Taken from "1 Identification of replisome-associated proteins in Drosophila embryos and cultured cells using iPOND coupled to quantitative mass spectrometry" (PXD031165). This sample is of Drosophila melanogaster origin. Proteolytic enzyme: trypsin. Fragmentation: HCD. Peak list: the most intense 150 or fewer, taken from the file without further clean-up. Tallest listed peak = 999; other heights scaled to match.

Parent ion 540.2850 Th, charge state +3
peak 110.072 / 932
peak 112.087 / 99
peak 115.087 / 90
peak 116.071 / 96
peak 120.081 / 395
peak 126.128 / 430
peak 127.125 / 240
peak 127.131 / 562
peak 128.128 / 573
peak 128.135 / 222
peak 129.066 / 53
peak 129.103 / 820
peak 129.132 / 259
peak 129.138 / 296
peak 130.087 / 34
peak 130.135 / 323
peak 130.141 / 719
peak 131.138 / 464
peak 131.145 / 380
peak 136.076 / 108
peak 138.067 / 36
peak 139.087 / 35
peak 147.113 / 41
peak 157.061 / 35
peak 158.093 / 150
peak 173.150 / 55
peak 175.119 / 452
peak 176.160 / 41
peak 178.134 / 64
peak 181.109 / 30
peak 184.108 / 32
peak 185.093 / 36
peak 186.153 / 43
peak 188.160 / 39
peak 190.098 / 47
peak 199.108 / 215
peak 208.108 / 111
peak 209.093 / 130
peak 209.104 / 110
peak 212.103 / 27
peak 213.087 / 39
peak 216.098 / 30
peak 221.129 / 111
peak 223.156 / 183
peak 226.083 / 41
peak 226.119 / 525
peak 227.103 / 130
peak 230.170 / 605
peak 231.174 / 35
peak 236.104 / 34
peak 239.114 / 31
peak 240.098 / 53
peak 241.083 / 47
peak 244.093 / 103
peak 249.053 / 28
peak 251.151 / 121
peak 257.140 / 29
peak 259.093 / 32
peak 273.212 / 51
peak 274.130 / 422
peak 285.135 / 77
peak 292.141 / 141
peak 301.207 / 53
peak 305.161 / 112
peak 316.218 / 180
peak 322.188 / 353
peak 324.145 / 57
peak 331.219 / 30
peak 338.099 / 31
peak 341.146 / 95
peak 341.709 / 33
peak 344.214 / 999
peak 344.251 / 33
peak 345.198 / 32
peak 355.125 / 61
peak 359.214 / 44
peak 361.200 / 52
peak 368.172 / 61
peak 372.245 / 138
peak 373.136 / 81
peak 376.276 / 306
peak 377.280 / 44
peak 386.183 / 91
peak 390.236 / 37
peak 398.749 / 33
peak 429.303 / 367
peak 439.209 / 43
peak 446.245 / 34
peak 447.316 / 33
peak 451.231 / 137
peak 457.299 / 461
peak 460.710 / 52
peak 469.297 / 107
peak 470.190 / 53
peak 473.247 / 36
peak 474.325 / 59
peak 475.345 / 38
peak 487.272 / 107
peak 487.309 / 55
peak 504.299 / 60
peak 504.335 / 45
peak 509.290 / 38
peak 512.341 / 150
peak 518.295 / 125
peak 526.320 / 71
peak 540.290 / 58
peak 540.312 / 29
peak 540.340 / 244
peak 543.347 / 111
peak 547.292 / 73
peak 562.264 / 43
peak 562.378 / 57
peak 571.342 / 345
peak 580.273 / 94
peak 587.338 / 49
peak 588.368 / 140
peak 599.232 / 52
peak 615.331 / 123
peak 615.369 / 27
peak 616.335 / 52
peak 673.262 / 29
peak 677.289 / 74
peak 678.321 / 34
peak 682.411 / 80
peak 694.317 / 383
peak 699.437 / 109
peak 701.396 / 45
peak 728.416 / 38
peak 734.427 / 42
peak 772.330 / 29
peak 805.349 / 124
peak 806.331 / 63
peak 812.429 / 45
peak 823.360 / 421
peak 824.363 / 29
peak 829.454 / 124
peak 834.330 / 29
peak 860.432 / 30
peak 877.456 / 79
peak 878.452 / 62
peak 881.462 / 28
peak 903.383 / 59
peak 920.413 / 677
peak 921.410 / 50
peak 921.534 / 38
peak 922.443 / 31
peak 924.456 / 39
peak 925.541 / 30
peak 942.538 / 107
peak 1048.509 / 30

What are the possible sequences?
NLNK[TMT6plex]PENEEFR, 0.99

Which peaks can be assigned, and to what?
reporter ion	130.14
y7	920.41
tag ion	230.17
reporter ion	128.13
reporter ion	127.13
y3^2+	226.12
reporter ion	131.14
y1	175.12
reporter ion	126.13
y6	823.36
Imm-F	120.08
y5	694.32
reporter ion	131.15
y2	322.19
reporter ion	130.14
reporter ion	129.14
reporter ion	129.13
reporter ion	127.13
reporter ion	128.14
y1-NH3	158.09
y3	451.23
y6-H2O	805.35
y2-NH3	305.16
b4	699.44
Imm-R-NH3	112.09
internal PEN	341.15
y4	580.27
internal ENE	373.14
b4-NH3	682.41
y5-NH3	677.29
y6-NH3	806.33
internal ENE-H2O	355.13
y7-NH3	903.38
internal PENE	470.19
internal PENEE	599.23
y7^2+	460.71
y7 M+1	921.41
y4-H2O	562.26
b5-NH3^2+	390.24
tag ion M+1	231.17
b5^2+	398.75
b4-NH3^2+	341.71
y6 M+1	824.36

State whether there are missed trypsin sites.
None.

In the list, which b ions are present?
b4 and b5.

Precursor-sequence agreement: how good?
The calculated m/z equals 540.2844; accordingly, the error equals +1.1 ppm.